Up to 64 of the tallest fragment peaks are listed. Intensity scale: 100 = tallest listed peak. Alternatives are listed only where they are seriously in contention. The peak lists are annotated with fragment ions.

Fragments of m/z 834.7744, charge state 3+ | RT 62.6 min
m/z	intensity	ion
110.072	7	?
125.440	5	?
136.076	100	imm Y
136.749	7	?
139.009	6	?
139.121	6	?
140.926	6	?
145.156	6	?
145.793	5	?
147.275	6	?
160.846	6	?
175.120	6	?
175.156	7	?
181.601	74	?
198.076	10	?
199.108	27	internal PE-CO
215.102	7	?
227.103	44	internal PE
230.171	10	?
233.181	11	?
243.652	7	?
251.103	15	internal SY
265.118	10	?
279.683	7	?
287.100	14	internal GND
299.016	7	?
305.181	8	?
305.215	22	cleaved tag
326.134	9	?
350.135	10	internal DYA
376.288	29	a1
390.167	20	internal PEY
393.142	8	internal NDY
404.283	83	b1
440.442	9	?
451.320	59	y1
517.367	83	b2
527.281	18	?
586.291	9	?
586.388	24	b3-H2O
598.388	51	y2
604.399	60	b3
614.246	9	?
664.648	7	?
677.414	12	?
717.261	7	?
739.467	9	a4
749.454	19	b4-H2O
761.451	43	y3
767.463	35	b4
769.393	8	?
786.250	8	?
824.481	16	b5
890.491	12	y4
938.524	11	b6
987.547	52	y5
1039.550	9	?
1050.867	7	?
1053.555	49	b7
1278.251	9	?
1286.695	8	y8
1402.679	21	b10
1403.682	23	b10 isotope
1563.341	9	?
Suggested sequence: [TMTpro]-VISYGNDYADLPEYFK[TMTpro] 99%
Formula: C105[13C]14H174N20[15N]4O34 | Share of listed intensity explained: 73% | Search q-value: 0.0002 | From protein: Protein FAM118B (Fam118b, Q8C569) | Location: 300-315 | Taxon: Mus musculus | Observed mass: 2501.301 Da | Order not shown by the fragments: A9-D10

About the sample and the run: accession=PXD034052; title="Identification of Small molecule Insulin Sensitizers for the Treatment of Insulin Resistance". Taxonomy: Mus musculus. Experimental condition: multiplex: pooled TMTpro-16plex channels of mixed experimental conditions. The peptides come from proteins digested with trypsin. Instrument: Orbitrap Eclipse, HCD.